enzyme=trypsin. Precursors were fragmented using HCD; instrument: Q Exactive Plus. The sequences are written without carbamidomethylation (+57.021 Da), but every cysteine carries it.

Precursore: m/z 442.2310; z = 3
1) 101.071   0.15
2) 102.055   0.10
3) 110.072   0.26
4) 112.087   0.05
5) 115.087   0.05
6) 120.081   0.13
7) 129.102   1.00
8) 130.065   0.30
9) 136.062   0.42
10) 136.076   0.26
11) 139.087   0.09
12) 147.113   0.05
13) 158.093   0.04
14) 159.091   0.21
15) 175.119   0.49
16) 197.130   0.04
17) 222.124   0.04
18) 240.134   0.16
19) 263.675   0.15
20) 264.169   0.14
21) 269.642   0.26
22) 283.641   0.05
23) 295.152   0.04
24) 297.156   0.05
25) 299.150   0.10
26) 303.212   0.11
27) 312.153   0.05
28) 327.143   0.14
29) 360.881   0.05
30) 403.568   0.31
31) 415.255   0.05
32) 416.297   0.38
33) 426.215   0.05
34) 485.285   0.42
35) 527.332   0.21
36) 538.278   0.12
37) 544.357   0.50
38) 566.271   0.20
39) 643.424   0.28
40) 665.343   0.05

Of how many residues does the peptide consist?
A total of 10 residues.

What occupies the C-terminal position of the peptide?
R, arginine.

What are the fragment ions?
[(101.071, "Imm-Q"), (102.055, "a1"), (112.087, "Imm-R-NH3"), (158.093, "y1-NH3"), (159.091, "Imm-W"), (175.119, "y1"), (240.134, "b2-H2O"), (264.169, "y4-NH3^2+"), (297.156, "b3-H2O"), (303.212, "y2"), (415.255, "y6^2+"), (416.297, "y3"), (485.285, "y8-H3PO4^2+"), (527.332, "y4-NH3"), (544.357, "y4"), (643.424, "y5")]

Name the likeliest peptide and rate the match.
{"EKGT[Phospho]WVQLKR": "confident"}